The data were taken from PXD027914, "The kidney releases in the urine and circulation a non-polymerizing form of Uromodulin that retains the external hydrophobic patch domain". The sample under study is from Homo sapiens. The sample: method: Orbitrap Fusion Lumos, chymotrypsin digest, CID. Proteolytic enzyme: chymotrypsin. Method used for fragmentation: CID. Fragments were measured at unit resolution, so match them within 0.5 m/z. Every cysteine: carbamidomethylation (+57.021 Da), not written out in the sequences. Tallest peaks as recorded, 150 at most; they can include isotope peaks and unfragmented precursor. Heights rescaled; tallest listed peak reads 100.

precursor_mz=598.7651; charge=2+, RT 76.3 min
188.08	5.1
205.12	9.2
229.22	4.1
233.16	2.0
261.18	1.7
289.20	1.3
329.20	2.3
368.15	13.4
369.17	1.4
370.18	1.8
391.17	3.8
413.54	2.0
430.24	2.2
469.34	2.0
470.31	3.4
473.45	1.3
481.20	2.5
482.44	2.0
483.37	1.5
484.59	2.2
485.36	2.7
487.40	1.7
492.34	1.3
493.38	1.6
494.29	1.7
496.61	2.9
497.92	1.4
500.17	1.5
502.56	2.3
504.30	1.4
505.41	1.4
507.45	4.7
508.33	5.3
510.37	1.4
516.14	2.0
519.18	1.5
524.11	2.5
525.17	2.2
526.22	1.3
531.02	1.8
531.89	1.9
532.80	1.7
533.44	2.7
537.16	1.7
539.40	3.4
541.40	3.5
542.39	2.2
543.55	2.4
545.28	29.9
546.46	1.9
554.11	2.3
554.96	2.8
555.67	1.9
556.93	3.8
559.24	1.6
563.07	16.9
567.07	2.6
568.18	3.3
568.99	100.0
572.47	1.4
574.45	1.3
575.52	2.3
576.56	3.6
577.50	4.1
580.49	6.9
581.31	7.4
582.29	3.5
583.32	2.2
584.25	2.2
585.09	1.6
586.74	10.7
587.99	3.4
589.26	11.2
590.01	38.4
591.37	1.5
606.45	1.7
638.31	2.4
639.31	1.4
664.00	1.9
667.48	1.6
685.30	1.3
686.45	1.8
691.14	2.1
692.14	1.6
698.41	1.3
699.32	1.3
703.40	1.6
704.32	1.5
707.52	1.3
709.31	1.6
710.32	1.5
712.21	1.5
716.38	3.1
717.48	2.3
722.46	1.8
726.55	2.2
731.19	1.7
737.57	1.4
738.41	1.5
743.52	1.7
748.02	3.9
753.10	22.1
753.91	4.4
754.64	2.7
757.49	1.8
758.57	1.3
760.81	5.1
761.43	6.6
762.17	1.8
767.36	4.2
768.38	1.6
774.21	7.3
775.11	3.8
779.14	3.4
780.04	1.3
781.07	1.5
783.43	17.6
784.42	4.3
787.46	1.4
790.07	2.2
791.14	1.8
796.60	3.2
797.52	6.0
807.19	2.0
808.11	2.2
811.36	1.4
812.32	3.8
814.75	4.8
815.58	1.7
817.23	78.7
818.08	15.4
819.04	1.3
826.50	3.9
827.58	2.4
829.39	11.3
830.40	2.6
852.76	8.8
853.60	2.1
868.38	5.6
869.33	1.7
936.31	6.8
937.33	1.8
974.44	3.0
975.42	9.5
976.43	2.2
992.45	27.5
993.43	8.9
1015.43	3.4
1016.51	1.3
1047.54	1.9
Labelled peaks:
590.01,prec-18(2+)
992.45,b9
368.15,y2
829.39,b8
975.42,b9-17
205.12,y1
993.43,b9+i
868.38,y7
767.36,y6
812.32,b8-17
716.38,b7
974.44,b9-18
830.40,b8+i
481.20,y3
329.20,b3
976.43,b9-17+i
430.24,b4
869.33,y7+i
768.38,y6+i
369.17,y2+i
Assignment: AQETGDNLYW (0.99)
Modifications: none | Elemental formula: C53H73N13O19 | Calculated mass: 1195.5146 Da | Mass error: +0.9 ppm | Matched intensity: 20% | Cleavages seen: 5 of 9 | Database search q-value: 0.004 | Termini: one end was not made by the enzyme